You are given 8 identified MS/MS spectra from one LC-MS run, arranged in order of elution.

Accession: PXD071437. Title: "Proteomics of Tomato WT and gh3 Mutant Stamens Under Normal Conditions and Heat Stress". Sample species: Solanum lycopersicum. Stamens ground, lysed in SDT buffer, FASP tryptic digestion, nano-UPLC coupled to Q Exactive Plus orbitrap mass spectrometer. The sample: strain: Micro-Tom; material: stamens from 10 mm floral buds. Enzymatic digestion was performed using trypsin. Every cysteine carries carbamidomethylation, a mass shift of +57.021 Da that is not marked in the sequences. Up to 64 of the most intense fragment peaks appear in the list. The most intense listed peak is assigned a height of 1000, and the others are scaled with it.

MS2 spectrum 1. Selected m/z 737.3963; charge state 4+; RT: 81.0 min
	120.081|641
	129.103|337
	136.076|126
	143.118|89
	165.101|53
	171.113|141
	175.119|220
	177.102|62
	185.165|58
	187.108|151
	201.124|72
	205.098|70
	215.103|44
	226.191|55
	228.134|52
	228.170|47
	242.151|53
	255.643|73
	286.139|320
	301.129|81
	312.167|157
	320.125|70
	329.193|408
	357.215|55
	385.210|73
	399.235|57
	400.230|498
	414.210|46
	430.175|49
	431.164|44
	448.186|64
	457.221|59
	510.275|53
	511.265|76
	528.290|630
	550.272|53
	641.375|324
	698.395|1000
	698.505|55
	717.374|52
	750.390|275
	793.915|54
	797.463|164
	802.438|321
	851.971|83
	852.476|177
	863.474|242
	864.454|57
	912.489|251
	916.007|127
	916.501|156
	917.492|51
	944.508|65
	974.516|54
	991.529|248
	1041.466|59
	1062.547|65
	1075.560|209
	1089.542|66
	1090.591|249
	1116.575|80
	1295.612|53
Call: VKNWITINEPHTVAVQGFDVGLQAPGR
Estimated confidence: 99%
Also possible: none
Formula: C133H208N38O38; Share of listed intensity explained: 74%; Measured neutral mass: 2945.556 Da
Peaks accounted for:
	120.081|641 imm. F
	129.103|337 unassigned
	136.076|126 unassigned
	143.118|89 int. VA-28
	165.101|53 y3(2+)
	171.113|141 int. VA
	175.119|220 y1
	177.102|62 int. GF-28
	185.165|58 unassigned
	187.108|151 int. DV-28
	201.124|72 int. TV
	205.098|70 int. GF
	215.103|44 int. DV
	226.191|55 unassigned
	228.134|52 int. IN
	228.170|47 b2
	242.151|53 int. LQ
	255.643|73 b4-18(2+)
	286.139|320 unassigned
	301.129|81 int. NW
	312.167|157 y3-17
	320.125|70 int. GFD
	329.193|408 y3
	357.215|55 unassigned
	385.210|73 int. DVGL
	399.235|57 y8(2+)
	400.230|498 y4
	414.210|46 unassigned
	430.175|49 unassigned
	431.164|44 unassigned
	448.186|64 int. QGFD
	457.221|59 unassigned
	510.275|53 b4-18
	511.265|76 b4-17
	528.290|630 b4
	550.272|53 y11-17(2+)
	641.375|324 b5
	698.395|1000 y7
	698.505|55 unassigned
	717.374|52 b12(2+)
	750.390|275 b20(3+)
	793.915|54 b14-17(2+)
	797.463|164 y8
	802.438|321 b14(2+)
	851.971|83 b15(2+)
	852.476|177 unassigned
	863.474|242 unassigned
	864.454|57 unassigned
	912.489|251 y9
	916.007|127 b16(2+)
	916.501|156 b16(2+) 13C
	917.492|51 unassigned
	944.508|65 b17(2+)
	974.516|54 unassigned
	991.529|248 unassigned
	1041.466|59 unassigned
	1062.547|65 unassigned
	1075.560|209 b19(2+)
	1089.542|66 unassigned
	1090.591|249 unassigned
	1116.575|80 y11
	1295.612|53 unassigned

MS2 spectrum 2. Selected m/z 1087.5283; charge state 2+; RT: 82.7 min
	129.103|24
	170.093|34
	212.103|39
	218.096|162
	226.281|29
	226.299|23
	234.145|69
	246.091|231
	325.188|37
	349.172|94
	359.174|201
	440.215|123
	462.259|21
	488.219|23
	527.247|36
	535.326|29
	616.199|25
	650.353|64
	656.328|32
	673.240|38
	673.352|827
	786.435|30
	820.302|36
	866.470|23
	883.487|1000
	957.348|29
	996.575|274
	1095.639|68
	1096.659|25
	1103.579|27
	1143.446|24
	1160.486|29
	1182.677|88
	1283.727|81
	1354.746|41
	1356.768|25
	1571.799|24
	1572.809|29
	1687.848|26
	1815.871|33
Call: NMIEDGCATSVIPLPNIDSK
Estimated confidence: 99%
Also possible: none
Formula: C91H152N24O33S2; Share of listed intensity explained: 93%; Measured neutral mass: 2173.042 Da
Peaks accounted for:
	129.103|24 y1-18
	170.093|34 unassigned
	212.103|39 int. PN
	218.096|162 a2
	226.281|29 unassigned
	226.299|23 unassigned
	234.145|69 y2
	246.091|231 b2
	325.188|37 int. LPN
	349.172|94 y3
	359.174|201 b3
	440.215|123 int. PNID
	462.259|21 y4
	488.219|23 b4
	527.247|36 int. PNIDS
	535.326|29 int. PLPNI
	616.199|25 unassigned
	650.353|64 int. PLPNID
	656.328|32 y6-17
	673.240|38 unassigned
	673.352|827 y6
	786.435|30 y7
	820.302|36 b7
	866.470|23 y8-17
	883.487|1000 y8
	957.348|29 unassigned
	996.575|274 y9
	1095.639|68 y10
	1096.659|25 unassigned
	1103.579|27 unassigned
	1143.446|24 unassigned
	1160.486|29 b11-18
	1182.677|88 y11
	1283.727|81 y12
	1354.746|41 y13
	1356.768|25 unassigned
	1571.799|24 y15
	1572.809|29 y15 13C
	1687.848|26 unassigned
	1815.871|33 y17

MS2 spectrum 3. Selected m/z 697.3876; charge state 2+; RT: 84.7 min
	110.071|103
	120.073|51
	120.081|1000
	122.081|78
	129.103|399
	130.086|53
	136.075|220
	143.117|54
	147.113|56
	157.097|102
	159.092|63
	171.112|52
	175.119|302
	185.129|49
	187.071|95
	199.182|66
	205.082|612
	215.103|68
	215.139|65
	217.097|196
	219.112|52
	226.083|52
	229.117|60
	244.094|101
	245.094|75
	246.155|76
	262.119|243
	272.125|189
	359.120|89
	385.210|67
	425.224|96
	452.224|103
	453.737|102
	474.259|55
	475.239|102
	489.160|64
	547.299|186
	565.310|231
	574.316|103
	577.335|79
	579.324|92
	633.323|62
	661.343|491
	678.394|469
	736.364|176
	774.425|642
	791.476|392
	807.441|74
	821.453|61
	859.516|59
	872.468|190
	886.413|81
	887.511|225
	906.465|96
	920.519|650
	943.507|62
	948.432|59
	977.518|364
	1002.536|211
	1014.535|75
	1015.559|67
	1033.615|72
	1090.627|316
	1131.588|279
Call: VNHTLLLELGVDA
Estimated confidence: 99%
Also possible: none
Formula: C62H104N16O20; Share of listed intensity explained: 32%; Measured neutral mass: 1392.761 Da
Peaks accounted for:
	110.071|103 imm. H
	120.073|51 unassigned
	120.081|1000 unassigned
	122.081|78 unassigned
	129.103|399 unassigned
	130.086|53 unassigned
	136.075|220 unassigned
	143.117|54 unassigned
	147.113|56 unassigned
	157.097|102 unassigned
	159.092|63 unassigned
	171.112|52 unassigned
	175.119|302 unassigned
	185.129|49 unassigned
	187.071|95 y2-18
	199.182|66 unassigned
	205.082|612 y2
	215.103|68 unassigned
	215.139|65 unassigned
	217.097|196 unassigned
	219.112|52 unassigned
	226.083|52 unassigned
	229.117|60 unassigned
	244.094|101 unassigned
	245.094|75 unassigned
	246.155|76 unassigned
	262.119|243 unassigned
	272.125|189 int. GVD
	359.120|89 unassigned
	385.210|67 int. LGVD
	425.224|96 unassigned
	452.224|103 b4
	453.737|102 unassigned
	474.259|55 y5
	475.239|102 unassigned
	489.160|64 unassigned
	547.299|186 b5-18
	565.310|231 b5
	574.316|103 unassigned
	577.335|79 unassigned
	579.324|92 unassigned
	633.323|62 unassigned
	661.343|491 unassigned
	678.394|469 b6
	736.364|176 unassigned
	774.425|642 unassigned
	791.476|392 b7
	807.441|74 unassigned
	821.453|61 unassigned
	859.516|59 unassigned
	872.468|190 unassigned
	886.413|81 unassigned
	887.511|225 unassigned
	906.465|96 unassigned
	920.519|650 b8
	943.507|62 unassigned
	948.432|59 unassigned
	977.518|364 unassigned
	1002.536|211 unassigned
	1014.535|75 unassigned
	1015.559|67 unassigned
	1033.615|72 b9
	1090.627|316 b10
	1131.588|279 unassigned
Another precursor seems to contribute: FNEDILSVWNR (2+), giving y1 175.119, b2 262.119, y3 475.239, y5 661.343, y6 774.425, y7 887.511, y8 1002.536, y9 1131.588

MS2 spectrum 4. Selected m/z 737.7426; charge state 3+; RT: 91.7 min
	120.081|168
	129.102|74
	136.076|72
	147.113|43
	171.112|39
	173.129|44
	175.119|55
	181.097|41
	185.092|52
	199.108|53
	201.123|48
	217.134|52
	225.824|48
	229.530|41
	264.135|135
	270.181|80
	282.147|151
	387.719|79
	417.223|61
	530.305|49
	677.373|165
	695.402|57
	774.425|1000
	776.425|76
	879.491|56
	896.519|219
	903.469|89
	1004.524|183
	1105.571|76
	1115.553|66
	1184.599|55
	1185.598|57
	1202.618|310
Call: VGLIQNSIALPTTEPFLNQR
Estimated confidence: 99%
Also possible: none
Formula: C99H163N27O30; Share of listed intensity explained: 79%; Measured neutral mass: 2210.206 Da
Peaks accounted for:
	120.081|168 imm. F
	129.102|74 a2
	136.076|72 unassigned
	147.113|43 unassigned
	171.112|39 int. GL
	173.129|44 int. SI-28
	175.119|55 y1
	181.097|41 int. PT-18
	185.092|52 unassigned
	199.108|53 int. PT
	201.123|48 int. SI
	217.134|52 unassigned
	225.824|48 unassigned
	229.530|41 unassigned
	264.135|135 unassigned
	270.181|80 b3
	282.147|151 unassigned
	387.719|79 y6(2+)
	417.223|61 y3
	530.305|49 y4
	677.373|165 y5
	695.402|57 unassigned
	774.425|1000 y6
	776.425|76 unassigned
	879.491|56 b9-17
	896.519|219 b9
	903.469|89 y7
	1004.524|183 y8
	1105.571|76 y9
	1115.553|66 unassigned
	1184.599|55 y10-18
	1185.598|57 y10-17
	1202.618|310 y10

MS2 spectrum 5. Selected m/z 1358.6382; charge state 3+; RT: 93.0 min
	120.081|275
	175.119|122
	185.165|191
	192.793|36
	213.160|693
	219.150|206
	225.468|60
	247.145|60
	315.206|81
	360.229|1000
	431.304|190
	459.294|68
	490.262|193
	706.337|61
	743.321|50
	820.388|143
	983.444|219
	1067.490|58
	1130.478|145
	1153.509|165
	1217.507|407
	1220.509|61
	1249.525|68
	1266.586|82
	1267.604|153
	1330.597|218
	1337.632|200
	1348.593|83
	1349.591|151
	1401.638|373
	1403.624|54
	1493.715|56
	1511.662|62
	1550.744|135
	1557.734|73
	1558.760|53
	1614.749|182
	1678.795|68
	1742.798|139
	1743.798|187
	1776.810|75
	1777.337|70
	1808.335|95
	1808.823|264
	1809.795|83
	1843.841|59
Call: LVFVPEGSDEKTEFEVYNFTGAGGVALSM[Oxidation]YNTDESVR
Estimated confidence: 90%
Also possible: none
Formula: C180H269N43O63S; Share of listed intensity explained: 83%; Measured neutral mass: 4072.893 Da
Peaks accounted for:
	120.081|275 imm. F
	175.119|122 y1
	185.165|191 a2
	192.793|36 unassigned
	213.160|693 b2
	219.150|206 int. VF-28
	225.468|60 unassigned
	247.145|60 int. VF
	315.206|81 unassigned
	360.229|1000 b3
	431.304|190 a4
	459.294|68 b4
	490.262|193 y4
	706.337|61 y6
	743.321|50 unassigned
	820.388|143 y7
	983.444|219 y8
	1067.490|58 unassigned
	1130.478|145 y9
	1153.509|165 y10-64
	1217.507|407 y10
	1220.509|61 unassigned
	1249.525|68 unassigned
	1266.586|82 unassigned
	1267.604|153 unassigned
	1330.597|218 y11
	1337.632|200 y12-64
	1348.593|83 unassigned
	1349.591|151 unassigned
	1401.638|373 y12
	1403.624|54 unassigned
	1493.715|56 y14-64
	1511.662|62 unassigned
	1550.744|135 y15-64
	1557.734|73 y14
	1558.760|53 unassigned
	1614.749|182 y15
	1678.795|68 y17-64
	1742.798|139 y17
	1743.798|187 y17 13C
	1776.810|75 unassigned
	1777.337|70 unassigned
	1808.335|95 y33(2+)
	1808.823|264 y33(2+) 13C
	1809.795|83 unassigned
	1843.841|59 y18

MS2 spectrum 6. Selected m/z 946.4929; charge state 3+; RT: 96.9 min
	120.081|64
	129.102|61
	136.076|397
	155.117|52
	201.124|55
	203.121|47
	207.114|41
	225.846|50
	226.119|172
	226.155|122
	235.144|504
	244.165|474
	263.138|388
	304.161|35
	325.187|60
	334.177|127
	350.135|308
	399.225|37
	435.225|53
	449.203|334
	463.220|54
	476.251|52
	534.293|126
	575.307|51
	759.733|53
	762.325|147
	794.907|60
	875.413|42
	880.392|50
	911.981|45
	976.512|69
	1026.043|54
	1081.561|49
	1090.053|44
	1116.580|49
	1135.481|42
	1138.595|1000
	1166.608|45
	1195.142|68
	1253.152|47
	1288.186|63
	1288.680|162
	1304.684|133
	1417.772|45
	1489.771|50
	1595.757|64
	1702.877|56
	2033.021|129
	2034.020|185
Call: VYADIPQVEEYLTRPEFVITTEPK
Estimated confidence: 90%
Also possible: none
Formula: C131H201N29O41; Share of listed intensity explained: 78%; Measured neutral mass: 2836.457 Da
Peaks accounted for:
	120.081|64 imm. F
	129.102|61 y1-18
	136.076|397 imm. Y
	155.117|52 unassigned
	201.124|55 unassigned
	203.121|47 unassigned
	207.114|41 unassigned
	225.846|50 unassigned
	226.119|172 int. PQ
	226.155|122 y2-18
	235.144|504 a2
	244.165|474 y2
	263.138|388 b2
	304.161|35 unassigned
	325.187|60 int. PQV
	334.177|127 b3
	350.135|308 int. YAD
	399.225|37 unassigned
	435.225|53 unassigned
	449.203|334 b4
	463.220|54 int. YADI
	476.251|52 unassigned
	534.293|126 unassigned
	575.307|51 y5
	759.733|53 unassigned
	762.325|147 unassigned
	794.907|60 unassigned
	875.413|42 unassigned
	880.392|50 unassigned
	911.981|45 y15(2+)
	976.512|69 y16(2+)
	1026.043|54 y17(2+)
	1081.561|49 y18-17(2+)
	1090.053|44 y18(2+)
	1116.580|49 unassigned
	1135.481|42 unassigned
	1138.595|1000 y19(2+)
	1166.608|45 unassigned
	1195.142|68 y20(2+)
	1253.152|47 unassigned
	1288.186|63 y22(2+)
	1288.680|162 y22(2+) 13C
	1304.684|133 unassigned
	1417.772|45 y12
	1489.771|50 unassigned
	1595.757|64 unassigned
	1702.877|56 unassigned
	2033.021|129 b17-18
	2034.020|185 b17-17

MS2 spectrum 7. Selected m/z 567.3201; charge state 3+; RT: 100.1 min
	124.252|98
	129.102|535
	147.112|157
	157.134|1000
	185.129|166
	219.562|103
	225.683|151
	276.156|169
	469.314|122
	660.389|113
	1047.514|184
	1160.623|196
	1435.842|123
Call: ALLNKIEEELSALEK
Estimated confidence: 90%
Also possible: none
Formula: C75H130N18O26; Share of listed intensity explained: 85%; Measured neutral mass: 1698.938 Da
Peaks accounted for:
	124.252|98 unassigned
	129.102|535 y1-18
	147.112|157 y1
	157.134|1000 a2
	185.129|166 b2
	219.562|103 unassigned
	225.683|151 unassigned
	276.156|169 y2
	469.314|122 int. LLNK
	660.389|113 y6
	1047.514|184 y9
	1160.623|196 y10
	1435.842|123 unassigned

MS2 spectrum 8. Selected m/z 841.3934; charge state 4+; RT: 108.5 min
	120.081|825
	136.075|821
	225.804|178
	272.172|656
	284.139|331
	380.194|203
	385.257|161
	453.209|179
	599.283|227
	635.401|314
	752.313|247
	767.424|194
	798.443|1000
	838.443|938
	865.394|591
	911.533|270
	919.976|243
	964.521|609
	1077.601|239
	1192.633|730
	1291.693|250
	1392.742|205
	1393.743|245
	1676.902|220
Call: ELHPDCIFSDM[Oxidation]YYPWTVDLAEELHIPR
Estimated confidence: 99%
Also possible: none
Formula: C153H220N36O46S2; Share of listed intensity explained: 79%; Measured neutral mass: 3361.544 Da
Peaks accounted for:
	120.081|825 imm. F
	136.075|821 imm. Y
	225.804|178 unassigned
	272.172|656 y2
	284.139|331 int. PW
	380.194|203 b3
	385.257|161 y3
	453.209|179 unassigned
	599.283|227 int. PWTVD
	635.401|314 y5
	752.313|247 b6
	767.424|194 unassigned
	798.443|1000 unassigned
	838.443|938 y14(2+)
	865.394|591 b7
	911.533|270 unassigned
	919.976|243 y15(2+)
	964.521|609 y8
	1077.601|239 y9
	1192.633|730 y10
	1291.693|250 y11
	1392.742|205 y12
	1393.743|245 y12 13C
	1676.902|220 unassigned